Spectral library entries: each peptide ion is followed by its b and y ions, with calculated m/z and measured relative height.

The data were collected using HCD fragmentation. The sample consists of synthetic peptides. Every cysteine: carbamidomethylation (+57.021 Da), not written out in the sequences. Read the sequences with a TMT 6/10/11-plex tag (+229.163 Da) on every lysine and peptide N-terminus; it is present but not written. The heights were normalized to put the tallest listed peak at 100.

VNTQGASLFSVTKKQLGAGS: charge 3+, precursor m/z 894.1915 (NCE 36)
106.05 1 (y1)
329.24 100 (b1)
404.21 4 (y5)
443.28 53 (b2)
544.33 30 (b3)
623.90 13 (y8++)
672.39 39 (b4)
674.42 21 (y9++)
723.96 15 (y10++)
729.41 28 (b5)
767.47 22 (y11++)
800.45 32 (b6)
841.01 15 (y12++)
887.48 48 (b7)
889.53 30 (y7)
896.52 19 (b13++)
897.55 13 (y13++)
941.06 11 (y14++)
976.58 6 (y15++)
1000.56 24 (b8)
1005.09 19 (y16++)
1069.12 8 (y17++)
1075.15 3 (b14++)
1119.65 16 (y18++)
1147.63 17 (b9)
1176.67 20 (y19++)
1234.66 9 (b10)
1246.79 12 (y8)
1333.73 5 (b11)
1347.84 15 (y9)
1533.94 7 (y11)

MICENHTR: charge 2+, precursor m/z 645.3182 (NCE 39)
175.12 100 (y1)
276.17 23 (y2)
361.21 92 (b1)
413.23 17 (y3)
474.29 41 (b2)
507.74 17 (b6++)
527.27 54 (y4)
558.26 15 (b7++)
634.33 30 (b3)
656.31 11 (y5)
763.37 48 (b4)
816.34 37 (y6)
877.41 89 (b5)
929.43 48 (y7)
1014.47 9 (b6)

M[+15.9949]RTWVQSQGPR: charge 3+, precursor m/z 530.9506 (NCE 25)
175.12 40 (y1)
267.16 21 (b2++)
272.17 21 (y2)
329.19 24 (y3)
460.25 33 (b5++)
524.28 51 (b6++)
544.28 81 (y5)
631.83 84 (b8++)
660.34 79 (b9++)
672.34 100 (y6)
708.87 27 (b10++)
771.41 40 (y7)
957.49 43 (y8)
1058.54 26 (y9)

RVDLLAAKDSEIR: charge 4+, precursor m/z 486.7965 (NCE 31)
175.12 13 (y1)
193.64 3 (b1++)
288.20 49 (y2)
300.69 100 (b3++)
357.23 6 (b4++)
413.77 5 (b5++)
442.63 2 (b8+++)
449.29 4 (b6++)
480.97 36 (b9+++)
484.81 2 (b7++)
488.78 4 (y6++)
504.28 14 (y4)
509.98 8 (b10+++)
524.30 9 (y7++)
552.99 87 (b11+++)
559.82 23 (y8++)
590.69 10 (b12+++)
600.37 1 (b3)
616.36 13 (y9++)
619.30 2 (y5)
672.91 52 (y10++)
730.42 1 (y11++)
828.99 4 (b11++)

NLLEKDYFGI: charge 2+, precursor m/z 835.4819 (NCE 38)
189.12 1 (y2)
336.19 1 (y3)
344.21 38 (b1)
457.30 26 (b2)
528.84 9 (b5++)
570.38 19 (b3)
586.36 100 (b6++)
667.89 25 (b7++)
699.42 18 (b4)
741.42 13 (b8++)
769.93 9 (b9++)
971.54 7 (y6)
1100.58 7 (y7)
1171.71 1 (b6)
1213.67 6 (y8)
1326.75 5 (y9)

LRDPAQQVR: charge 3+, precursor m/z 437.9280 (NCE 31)
175.12 16 (y1)
250.18 1 (b2++)
274.19 2 (y2)
307.69 100 (b3++)
391.74 2 (b5++)
402.25 2 (y3)
455.77 2 (b6++)
519.80 3 (b7++)
530.30 4 (y4)
569.33 1 (b8++)
601.34 3 (y5)
614.38 2 (b3)
698.39 59 (y6)

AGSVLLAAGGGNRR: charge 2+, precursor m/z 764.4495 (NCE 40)
175.12 100 (y1)
301.21 21 (b1)
331.22 6 (y2)
358.23 12 (b2)
445.26 35 (b3)
492.79 1 (y10++)
544.33 43 (b4)
559.31 1 (y5)
616.33 2 (y6)
657.41 51 (b5)
677.39 14 (b13++)
687.36 4 (y7)
758.40 5 (y8)
770.50 34 (b6)
841.53 27 (b7)
871.49 4 (y9)
912.57 11 (b8)
969.59 5 (b9)
984.57 4 (y10)
1026.61 4 (b10)
1083.64 5 (y11)
1170.67 3 (y12)
1197.68 13 (b12)
1227.69 5 (y13)
1353.78 25 (b13)

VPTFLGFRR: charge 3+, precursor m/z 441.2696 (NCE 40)
175.12 54 (y1)
239.65 2 (y3++)
268.16 4 (y4++)
324.70 5 (y5++)
329.24 100 (b1)
331.22 1 (y2)
398.23 5 (y6++)
426.29 6 (b2)
448.76 5 (y7++)
478.29 2 (y3)
497.29 30 (y8++)
527.34 42 (b3)
535.31 11 (y4)
648.39 6 (y5)
674.41 10 (b4)
795.46 4 (y6)
844.51 1 (b6)
896.51 3 (y7)
993.56 3 (y8)

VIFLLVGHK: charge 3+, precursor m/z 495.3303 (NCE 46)
257.17 20 (y2++)
285.68 8 (y3++)
329.24 50 (b1)
376.28 61 (y1)
442.32 80 (b2)
513.33 13 (y2)
570.36 28 (y3)
589.39 100 (b3)
669.42 8 (y4)
702.48 38 (b4)
782.51 2 (y5)
815.56 6 (b5)

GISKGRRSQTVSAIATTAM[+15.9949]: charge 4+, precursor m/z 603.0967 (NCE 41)
166.05 100 (y1)
237.09 36 (y2)
287.19 1 (b1)
338.14 3 (y3)
510.65 2 (b10+++)
529.35 2 (b6++)
543.67 3 (b11+++)
572.68 18 (b12+++)
596.36 64 (b13+++)
607.40 2 (b7++)
634.05 58 (b14+++)
657.73 37 (b15+++)
691.42 10 (b16+++)
725.10 2 (b17+++)
858.52 6 (b12++)
894.04 14 (b13++)
950.58 9 (b14++)
986.10 5 (b15++)

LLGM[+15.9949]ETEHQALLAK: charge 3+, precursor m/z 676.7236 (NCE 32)
343.25 8 (b1)
376.28 36 (y1)
436.79 2 (y6++)
447.31 86 (y2)
456.34 6 (b2)
505.32 23 (y7++)
513.36 4 (b3)
560.40 87 (y3)
578.80 43 (b8++)
620.37 3 (y9++)
642.83 85 (b9++)
660.40 5 (b4)
673.48 68 (y4)
678.34 88 (b10++)
684.89 1 (y10++)
734.89 44 (b11++)
744.52 100 (y5)
786.92 1 (y12++)
789.44 8 (b5)
791.43 12 (b12++)
826.95 4 (b13++)
843.46 4 (y13++)
872.58 39 (y6)
890.49 9 (b6)
1009.64 5 (y7)
1019.53 38 (b7)
1156.59 8 (b8)

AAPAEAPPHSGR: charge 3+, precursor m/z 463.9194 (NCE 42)
175.12 16 (y1)
228.62 32 (y4++)
232.14 8 (y2)
277.15 34 (y5++)
301.21 34 (b1)
319.17 19 (y3)
325.67 24 (y6++)
372.24 100 (b2)
456.23 32 (y4)
469.30 11 (b3)
540.33 65 (b4)
553.28 87 (y5)
650.34 32 (y6)
669.38 76 (b5)
721.37 7 (y7)
740.41 11 (b6)

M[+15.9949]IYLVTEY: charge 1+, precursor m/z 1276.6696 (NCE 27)
377.21 13 (b1)
490.29 23 (b2)
653.35 35 (b3)
766.44 70 (b4)
865.51 100 (b5)
966.55 33 (b6)
1095.60 49 (b7)

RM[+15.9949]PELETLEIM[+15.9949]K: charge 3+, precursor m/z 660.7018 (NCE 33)
193.64 5 (b1++)
262.16 10 (y2++)
267.16 10 (b2++)
318.70 15 (y3++)
376.28 78 (y1)
380.20 17 (b4++)
386.27 7 (b1)
436.75 7 (b5++)
501.27 34 (b6++)
523.31 68 (y2)
533.31 2 (b2)
551.79 51 (b7++)
608.33 36 (b8++)
630.36 3 (b3)
636.40 51 (y3)
672.86 100 (b9++)
729.40 20 (b10++)
765.44 39 (y4)
802.91 3 (b11++)
872.49 8 (b5)
878.52 14 (y5)
979.57 12 (y6)
1001.53 7 (b6)
1102.58 5 (b7)
1344.70 7 (b9)